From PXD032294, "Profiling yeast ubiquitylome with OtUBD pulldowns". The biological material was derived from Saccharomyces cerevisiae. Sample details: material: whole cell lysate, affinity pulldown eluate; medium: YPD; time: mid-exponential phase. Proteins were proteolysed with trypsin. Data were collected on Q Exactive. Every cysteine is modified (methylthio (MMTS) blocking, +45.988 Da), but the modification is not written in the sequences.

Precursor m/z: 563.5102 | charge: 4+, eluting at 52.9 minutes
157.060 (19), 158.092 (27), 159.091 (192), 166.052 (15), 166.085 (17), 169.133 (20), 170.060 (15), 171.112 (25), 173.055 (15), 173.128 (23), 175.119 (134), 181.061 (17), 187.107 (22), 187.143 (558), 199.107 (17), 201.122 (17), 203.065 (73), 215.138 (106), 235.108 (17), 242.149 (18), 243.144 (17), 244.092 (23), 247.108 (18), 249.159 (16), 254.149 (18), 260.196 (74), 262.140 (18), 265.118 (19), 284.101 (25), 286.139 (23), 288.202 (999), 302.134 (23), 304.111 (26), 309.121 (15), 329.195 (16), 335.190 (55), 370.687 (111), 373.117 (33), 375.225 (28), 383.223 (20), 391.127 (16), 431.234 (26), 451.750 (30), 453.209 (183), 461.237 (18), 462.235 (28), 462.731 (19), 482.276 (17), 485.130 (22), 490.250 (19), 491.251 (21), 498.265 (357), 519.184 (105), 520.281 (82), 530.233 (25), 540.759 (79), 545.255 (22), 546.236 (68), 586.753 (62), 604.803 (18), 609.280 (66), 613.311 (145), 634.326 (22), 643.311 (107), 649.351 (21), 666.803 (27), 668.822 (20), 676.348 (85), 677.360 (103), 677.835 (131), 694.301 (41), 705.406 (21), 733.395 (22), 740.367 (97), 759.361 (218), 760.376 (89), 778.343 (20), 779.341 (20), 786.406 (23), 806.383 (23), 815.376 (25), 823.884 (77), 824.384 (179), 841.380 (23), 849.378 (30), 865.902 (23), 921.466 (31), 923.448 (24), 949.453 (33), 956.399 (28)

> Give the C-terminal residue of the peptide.
It is arginine (R).

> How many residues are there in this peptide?
18 residues long.

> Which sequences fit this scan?
TIENM(ox)EYEGEHHASYLRR
Assignment confidence: very high

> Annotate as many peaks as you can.
y1 = 175.119 | y6^2 = 383.223 | y7^2 = 451.750 | y8^2 = 520.281 | y10^2 = 613.311 | y11^2 = 677.835 | y12^2 = 759.361 | y13^2 = 823.884 | b2 = 215.138 | y1-17 = 158.092 | y5-17 = 677.360 | y10-17^2 = 604.803 | y11-18^2 = 668.822 | y13-17^2 = 815.376 | a2 = 187.143 | internal ENM(ox)-18 = 373.117 | internal ENM(ox) = 391.127

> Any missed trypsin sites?
Number missed: 1, directly after R17.